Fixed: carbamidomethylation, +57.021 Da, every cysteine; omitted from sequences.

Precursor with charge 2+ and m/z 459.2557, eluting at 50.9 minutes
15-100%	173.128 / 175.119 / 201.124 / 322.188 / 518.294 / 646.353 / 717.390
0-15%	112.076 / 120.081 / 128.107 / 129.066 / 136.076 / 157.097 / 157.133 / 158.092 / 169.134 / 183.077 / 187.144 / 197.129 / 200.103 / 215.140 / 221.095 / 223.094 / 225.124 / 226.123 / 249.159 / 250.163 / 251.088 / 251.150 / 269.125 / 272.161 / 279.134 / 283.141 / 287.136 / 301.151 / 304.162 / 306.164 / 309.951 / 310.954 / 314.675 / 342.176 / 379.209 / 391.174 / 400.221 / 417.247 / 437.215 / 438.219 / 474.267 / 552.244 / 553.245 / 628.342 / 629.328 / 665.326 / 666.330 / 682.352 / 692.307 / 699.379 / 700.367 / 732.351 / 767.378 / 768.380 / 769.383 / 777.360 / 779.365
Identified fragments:
175.119	y1 +R
304.162	y2 +E
417.247	y3 +L
518.294	y4 +T
646.353	y5 +Q
717.390	y6 +A
201.124	b2 +SL
272.161	b3 +A
400.221	b4 +Q
158.092	y1-17
287.136	y2-17
628.342	y5-18
629.328	y5-17
314.675	y5-18(2+)
699.379	y6-18
700.367	y6-17
173.128	a2
187.144	internal TL-28
197.129	internal TL-18
200.103	internal AQ
215.140	internal TL
283.141	internal AQT-18
301.151	internal AQT
Shortlist:
1. SLAQTLER	0.99
Mods: none; Elemental formula: C38H68N12O14; Monoisotopic mass: 916.4978 Da; Backbone bonds with an ion: 6 of 7; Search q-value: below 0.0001; Species: Mycobacterium tuberculosis; Order not shown by the fragments: S1-L2

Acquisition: The sample was prepared from Mycobacterium tuberculosis H37Rv. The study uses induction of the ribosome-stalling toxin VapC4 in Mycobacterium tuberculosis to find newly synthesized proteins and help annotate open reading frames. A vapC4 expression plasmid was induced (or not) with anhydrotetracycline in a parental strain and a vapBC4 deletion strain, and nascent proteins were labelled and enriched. Enzymatic digestion was performed using trypsin. The mass spectrometer used for acquisition was Orbitrap Eclipse.